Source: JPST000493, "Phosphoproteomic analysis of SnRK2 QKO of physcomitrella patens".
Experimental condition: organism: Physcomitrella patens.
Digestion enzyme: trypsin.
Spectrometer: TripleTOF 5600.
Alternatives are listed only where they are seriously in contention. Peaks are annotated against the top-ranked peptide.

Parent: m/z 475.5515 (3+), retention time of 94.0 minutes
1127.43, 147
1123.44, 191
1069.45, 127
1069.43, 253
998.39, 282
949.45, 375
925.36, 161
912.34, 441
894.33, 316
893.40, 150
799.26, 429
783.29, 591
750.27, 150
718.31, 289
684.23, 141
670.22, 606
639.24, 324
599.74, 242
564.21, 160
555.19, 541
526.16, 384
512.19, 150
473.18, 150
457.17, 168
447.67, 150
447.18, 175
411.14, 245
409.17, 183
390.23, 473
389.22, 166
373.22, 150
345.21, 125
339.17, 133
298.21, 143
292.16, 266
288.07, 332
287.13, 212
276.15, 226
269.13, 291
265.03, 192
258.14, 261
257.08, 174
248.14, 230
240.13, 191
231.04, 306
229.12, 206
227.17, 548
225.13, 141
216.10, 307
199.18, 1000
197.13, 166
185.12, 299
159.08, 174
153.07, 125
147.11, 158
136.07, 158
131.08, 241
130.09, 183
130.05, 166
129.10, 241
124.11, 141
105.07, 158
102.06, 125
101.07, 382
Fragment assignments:
147.11  y1 +K
276.15  y2 +E
684.23  y3 +C(gsh)
799.26  y4 +D
912.34  y5 +L
1127.43  y7 +SQ
599.74  y8^2 +A
227.17  b2 +II
298.21  b3 +A
130.09  y1-NH3
258.14  y2-H2O
894.33  y5-H2O
447.67  y5-H2O^2
512.19  y6-NH3^2
199.18  a2
269.13  int ASQ-H2O
287.13  int ASQ
Ranked matches: {"IIASQLDC(gsh)EK": 0.90}
Formula: C57H97N15O23S2
Theoretical neutral mass: 1423.6323 Da
Error: +0.2 ppm
Share of listed intensity explained: 31%
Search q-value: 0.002
Stretches of unproven order: S4-Q5